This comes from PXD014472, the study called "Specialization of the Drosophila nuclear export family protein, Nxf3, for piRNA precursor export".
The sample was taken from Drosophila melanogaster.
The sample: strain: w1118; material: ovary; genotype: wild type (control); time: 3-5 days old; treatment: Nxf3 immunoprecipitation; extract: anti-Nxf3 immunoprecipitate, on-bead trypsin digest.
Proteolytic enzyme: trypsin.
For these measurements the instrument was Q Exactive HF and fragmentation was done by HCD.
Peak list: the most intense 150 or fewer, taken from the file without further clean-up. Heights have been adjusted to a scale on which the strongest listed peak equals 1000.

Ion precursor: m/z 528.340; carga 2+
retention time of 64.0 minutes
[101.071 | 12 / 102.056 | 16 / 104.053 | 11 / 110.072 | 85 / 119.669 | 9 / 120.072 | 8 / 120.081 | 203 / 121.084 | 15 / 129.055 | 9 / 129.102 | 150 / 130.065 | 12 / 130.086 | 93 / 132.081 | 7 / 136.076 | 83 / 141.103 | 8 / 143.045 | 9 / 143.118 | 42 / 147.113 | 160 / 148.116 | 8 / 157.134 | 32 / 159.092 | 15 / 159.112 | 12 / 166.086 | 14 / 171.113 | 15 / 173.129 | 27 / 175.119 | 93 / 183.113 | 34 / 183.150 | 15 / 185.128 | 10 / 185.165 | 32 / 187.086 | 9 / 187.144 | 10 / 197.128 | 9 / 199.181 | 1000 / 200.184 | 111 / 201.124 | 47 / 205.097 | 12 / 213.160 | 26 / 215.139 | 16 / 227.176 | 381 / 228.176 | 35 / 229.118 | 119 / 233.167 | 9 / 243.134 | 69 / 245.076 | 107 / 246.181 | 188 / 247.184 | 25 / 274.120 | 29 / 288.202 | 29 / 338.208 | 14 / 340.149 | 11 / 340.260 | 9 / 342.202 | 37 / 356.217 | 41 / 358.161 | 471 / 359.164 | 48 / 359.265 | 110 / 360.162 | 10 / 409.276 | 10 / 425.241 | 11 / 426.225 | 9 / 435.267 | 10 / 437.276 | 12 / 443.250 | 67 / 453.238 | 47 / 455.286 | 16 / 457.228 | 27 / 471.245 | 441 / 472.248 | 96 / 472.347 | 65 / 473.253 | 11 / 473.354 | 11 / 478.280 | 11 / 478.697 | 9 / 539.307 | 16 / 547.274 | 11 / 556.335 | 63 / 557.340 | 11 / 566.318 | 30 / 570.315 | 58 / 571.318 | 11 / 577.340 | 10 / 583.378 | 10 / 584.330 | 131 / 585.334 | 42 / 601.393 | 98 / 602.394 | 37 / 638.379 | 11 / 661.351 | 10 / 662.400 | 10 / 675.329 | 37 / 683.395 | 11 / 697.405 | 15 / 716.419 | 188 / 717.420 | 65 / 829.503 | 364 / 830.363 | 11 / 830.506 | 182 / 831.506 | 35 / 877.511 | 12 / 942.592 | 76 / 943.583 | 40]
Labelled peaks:
147.113: y1
246.181: y2
359.265: y3
472.347: y4
601.393: y5
716.419: y6
829.503: y7
942.592: y8
227.176: b2
340.260: b3
455.286: b4
584.330: b5
129.102: y1-H2O
130.086: y1-NH3
583.378: y5-H2O
437.276: b4-H2O
566.318: b5-H2O
199.181: a2
556.335: a5
185.165: internal IV-CO
201.124: internal LD-CO
213.160: internal IV
215.139: internal EL-CO
229.118: internal LD
243.134: internal EL
245.076: internal DE
338.208: internal ELI-H2O
340.149: internal LDE-H2O
342.202: internal LLD
356.217: internal ELI
358.161: internal LDE
471.245: internal LLDE
102.056: E immonium
148.116: y1 iso1
200.184: a2 iso1
228.176: b2 iso1
247.184: y2 iso1
359.164: internal LDE iso1
472.248: internal LLDE iso1
473.253: internal LLDE iso2
473.354: y4 iso1
557.340: a5 iso1
585.334: b5 iso1
602.394: y5 iso1
717.420: y6 iso1
830.506: y7 iso1
831.506: y7 iso2
Candidates:
#1 LLLDELIVK - 0.99
Calculated mass: 1054.6638 Da; Share of listed intensity explained: 80%; Bonds covered: 8 of 8; Observed mass: 1054.665 Da; Residues the ladder does not order: none